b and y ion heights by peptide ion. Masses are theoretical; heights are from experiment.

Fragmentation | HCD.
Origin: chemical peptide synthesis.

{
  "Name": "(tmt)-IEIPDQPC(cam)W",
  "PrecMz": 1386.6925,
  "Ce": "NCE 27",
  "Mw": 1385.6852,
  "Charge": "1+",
  "mz_values": [343.254, 365.128, 462.181, 472.297, 585.381, 590.239, 682.434, 797.461, 802.319, 915.403, 925.519, 1022.572, 1044.446, 1182.603],
  "intensity_values": [6, 2, 22, 31, 100, 2, 3, 87, 53, 12, 96, 4, 5, 15],
  "ion": ["b1", "y2", "y3", "b2", "b3", "y4", "b4", "b5", "y6", "y7", "b6", "b7", "y8", "b8"]
}

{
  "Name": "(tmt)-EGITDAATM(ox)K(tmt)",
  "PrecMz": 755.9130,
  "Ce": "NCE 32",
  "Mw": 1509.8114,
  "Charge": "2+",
  "mz_values": [359.213, 376.276, 416.234, 523.311, 529.318, 624.359, 630.366, 695.396, 745.393, 766.433, 816.430, 881.460, 887.467, 982.508, 988.515, 1135.550, 1152.613],
  "intensity_values": [38, 24, 24, 5, 38, 10, 14, 10, 100, 33, 19, 10, 24, 14, 14, 5, 14],
  "ion": ["b1", "y1", "b2", "y2", "b3", "y3", "b4", "y4", "b5", "y5", "b6", "y6", "b7", "y7", "b8", "b9", "y9"]
}

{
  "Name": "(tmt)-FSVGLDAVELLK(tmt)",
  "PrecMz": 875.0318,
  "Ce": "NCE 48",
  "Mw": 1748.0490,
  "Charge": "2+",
  "mz_values": [376.276, 377.239, 464.271, 489.360, 563.339, 602.444, 620.361, 731.486, 733.445, 830.555, 848.472, 901.592, 919.509, 1016.619, 1018.577, 1147.620, 1186.724],
  "intensity_values": [64, 86, 100, 27, 31, 14, 49, 9, 12, 2, 74, 4, 27, 2, 8, 8, 1],
  "ion": ["y1", "b1", "b2", "y2", "b3", "y3", "b4", "y4", "b5", "y5", "b6", "y6", "b7", "y7", "b8", "b9", "y9"]
}

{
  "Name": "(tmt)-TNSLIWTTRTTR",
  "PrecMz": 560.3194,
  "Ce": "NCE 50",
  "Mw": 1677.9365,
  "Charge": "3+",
  "mz_values": [175.119, 276.167, 317.685, 331.218, 368.209, 377.214, 445.261, 461.249, 532.293, 574.333, 645.377, 735.411, 758.461, 921.490, 1045.588],
  "intensity_values": [41, 9, 1, 24, 1, 11, 61, 2, 100, 4, 30, 1, 6, 1, 1],
  "ion": ["y1", "y2", "y5 2+", "b1", "y6 2+", "y3", "b2", "y7 2+", "b3", "y9 2+", "b4", "y6", "b5", "y7", "b7"]
}

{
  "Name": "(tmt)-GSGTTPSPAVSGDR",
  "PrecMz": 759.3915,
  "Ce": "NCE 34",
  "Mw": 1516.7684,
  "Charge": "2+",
  "mz_values": [175.119, 287.192, 347.167, 374.224, 431.245, 434.199, 532.293, 633.341, 701.358, 788.390, 817.425, 885.442, 985.515, 986.490, 1084.584, 1087.538, 1144.559, 1171.616, 1231.591, 1343.664],
  "intensity_values": [100, 19, 7, 19, 10, 18, 31, 86, 19, 6, 51, 57, 17, 17, 20, 8, 11, 5, 6, 22],
  "ion": ["y1", "b1", "y3", "b2", "b3", "y4", "b4", "b5", "y7", "y8", "b7", "y9", "b9", "y10", "b10", "y11", "y12", "b11", "y13", "b13"]
}

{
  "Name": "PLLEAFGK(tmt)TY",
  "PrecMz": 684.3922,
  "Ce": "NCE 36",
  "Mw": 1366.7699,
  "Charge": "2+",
  "mz_values": [182.081, 211.144, 324.228, 453.271, 524.308, 640.387, 697.408, 844.477, 915.514, 1044.556, 1157.640, 1270.724],
  "intensity_values": [84, 100, 28, 18, 9, 16, 96, 93, 87, 77, 72, 8],
  "ion": ["y1", "b2", "b3", "b4", "b5", "y3", "y4", "y5", "y6", "y7", "y8", "y9"]
}

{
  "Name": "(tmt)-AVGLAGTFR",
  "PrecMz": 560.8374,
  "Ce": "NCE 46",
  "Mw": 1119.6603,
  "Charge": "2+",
  "mz_values": [175.119, 301.207, 322.187, 400.276, 423.235, 457.297, 480.257, 551.294, 570.381, 641.418, 664.378, 698.440, 721.399, 820.468],
  "intensity_values": [100, 58, 8, 19, 3, 55, 3, 10, 49, 19, 2, 21, 11, 9],
  "ion": ["y1", "b1", "y2", "b2", "y3", "b3", "y4", "y5", "b4", "b5", "y6", "b6", "y7", "y8"]
}

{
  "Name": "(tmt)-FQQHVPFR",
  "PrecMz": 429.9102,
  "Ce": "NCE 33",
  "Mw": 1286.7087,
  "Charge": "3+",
  "mz_values": [175.119, 210.124, 322.187, 328.187, 377.239, 385.711, 419.240, 435.245, 505.297, 518.309, 633.356, 655.367, 770.415, 783.426],
  "intensity_values": [24, 3, 3, 3, 10, 26, 100, 4, 25, 27, 55, 9, 7, 1],
  "ion": ["y1", "y3 2+", "y2", "y5 2+", "b1", "b4 2+", "y3", "b5 2+", "b2", "y4", "b3", "y5", "b4", "y6"]
}

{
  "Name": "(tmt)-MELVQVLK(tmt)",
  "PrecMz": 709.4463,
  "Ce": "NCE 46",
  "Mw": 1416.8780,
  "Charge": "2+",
  "mz_values": [361.211, 376.276, 489.360, 490.253, 588.428, 603.337, 702.406, 716.487, 815.555, 830.464, 929.533],
  "intensity_values": [36, 33, 22, 100, 9, 55, 28, 6, 3, 21, 3],
  "ion": ["b1", "y1", "y2", "b2", "y3", "b3", "b4", "y4", "y5", "b5", "b6"]
}

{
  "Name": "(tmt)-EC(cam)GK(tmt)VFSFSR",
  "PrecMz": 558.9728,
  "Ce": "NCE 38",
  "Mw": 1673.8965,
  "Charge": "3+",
  "mz_values": [175.119, 262.151, 359.213, 409.219, 467.265, 496.251, 516.799, 519.243, 550.327, 578.837, 590.333, 633.849, 643.320, 658.853, 707.384, 742.388, 750.900],
  "intensity_values": [100, 11, 31, 10, 47, 19, 41, 5, 6, 11, 38, 59, 22, 26, 15, 18, 41],
  "ion": ["y1", "y2", "b1", "y3", "b4 2+", "y4", "b5 2+", "b2", "y7 2+", "y8 2+", "b6 2+", "b7 2+", "y5", "y9 2+", "b8 2+", "y6", "b9 2+"]
}

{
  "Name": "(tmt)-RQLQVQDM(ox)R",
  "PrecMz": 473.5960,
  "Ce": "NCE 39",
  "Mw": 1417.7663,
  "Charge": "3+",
  "mz_values": [175.119, 193.639, 257.669, 314.211, 322.154, 378.240, 386.271, 427.774, 437.181, 491.803, 514.330, 549.317, 565.240, 627.414, 664.308, 755.473, 854.541],
  "intensity_values": [13, 2, 4, 4, 14, 14, 3, 6, 1, 14, 2, 100, 2, 2, 1, 2, 2],
  "ion": ["y1", "b1 2+", "b2 2+", "b3 2+", "y2", "b4 2+", "b1", "b5 2+", "y3", "b6 2+", "b2", "b7 2+", "y4", "b3", "y5", "b4", "b5"]
}

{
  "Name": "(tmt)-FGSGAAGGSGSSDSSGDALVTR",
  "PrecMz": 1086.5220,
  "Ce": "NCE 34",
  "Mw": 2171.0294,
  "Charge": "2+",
  "mz_values": [175.119, 276.167, 375.235, 377.239, 434.260, 488.319, 521.292, 559.356, 578.314, 649.351, 674.383, 720.388, 731.405, 777.409, 834.431, 905.469, 921.463, 978.484, 1065.516, 1251.581, 1267.575, 1338.613, 1395.635, 1441.639, 1452.656, 1523.693, 1613.688],
  "intensity_values": [19, 6, 4, 32, 15, 5, 14, 100, 11, 33, 8, 27, 3, 12, 11, 72, 11, 12, 7, 8, 40, 6, 6, 4, 15, 8, 15],
  "ion": ["y1", "y2", "y3", "b1", "b2", "y4", "b3", "y5", "b4", "b5", "y6", "b6", "y7", "b7", "b8", "y9", "b9", "b10", "b11", "y13", "b13", "y14", "y15", "b15", "y16", "y17", "b17"]
}

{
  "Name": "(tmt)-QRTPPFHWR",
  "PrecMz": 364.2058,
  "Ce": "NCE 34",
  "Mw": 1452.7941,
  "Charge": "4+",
  "mz_values": [120.081, 175.119, 249.632, 257.669, 308.192, 356.719, 358.229, 361.198, 371.693, 405.245, 420.219, 478.779, 498.257, 645.326, 742.378],
  "intensity_values": [3, 22, 20, 16, 100, 11, 5, 65, 5, 26, 6, 21, 27, 5, 4],
  "ion": ["imm F", "y1", "y3 2+", "b2 2+", "b3 2+", "b4 2+", "b1", "y2", "y5 2+", "b5 2+", "y6 2+", "b6 2+", "y3", "y4", "y5"]
}